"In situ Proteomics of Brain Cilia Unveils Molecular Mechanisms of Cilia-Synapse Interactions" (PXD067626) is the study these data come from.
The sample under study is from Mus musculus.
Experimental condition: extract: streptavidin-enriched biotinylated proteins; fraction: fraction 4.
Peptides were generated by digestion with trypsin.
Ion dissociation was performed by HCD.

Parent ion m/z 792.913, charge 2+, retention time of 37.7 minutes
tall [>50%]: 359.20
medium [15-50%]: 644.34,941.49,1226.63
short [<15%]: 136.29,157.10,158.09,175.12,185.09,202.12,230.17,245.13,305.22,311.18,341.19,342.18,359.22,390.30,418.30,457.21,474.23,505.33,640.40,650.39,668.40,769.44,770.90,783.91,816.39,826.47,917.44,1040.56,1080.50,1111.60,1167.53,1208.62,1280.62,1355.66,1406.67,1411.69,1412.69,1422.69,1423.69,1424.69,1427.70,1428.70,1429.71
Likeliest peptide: [TMTpro]-ISYTGDVADPSR
Reliability: 0.99
Formula: C62[13C]7H110N16[15N]2O24
Intensity explained: 80%
Measured neutral mass: 1583.811 Da
Peptide ends: one end was not made by the enzyme
Stretches of unproven order: P10-S11
Labelled peaks:
| m/z | ion |
|---|---|
| 359.20 | y3 |
| 1226.63 | b9 |
| 941.49 | b6 |
| 644.34 | y6 |
| 175.12 | y1 |
| 418.30 | b1 |
| 1167.53 | y11 |
| 342.18 | y3-NH3 |
| 341.19 | y3-H2O |
| 390.30 | a1 |
| 505.33 | b2 |
| 1040.56 | b7 |
| 668.40 | b3 |
| 305.22 | tag ion |
| 783.91 | prec-H2O++ |
| 1111.60 | b8 |
| 769.44 | b4 |
| 917.44 | y9 |
| 1080.50 | y10 |
| 245.13 | y2-NH3 |
| 158.09 | y1-NH3 |
| 457.21 | y4-NH3 |
| 816.39 | y8 |
| 185.09 | int PS |
| 650.39 | b3-H2O |
| 640.40 | a3 |
| 826.47 | b5 |
| 1208.62 | b9-H2O |
| 474.23 | y4 |
| 157.10 | int PS-CO |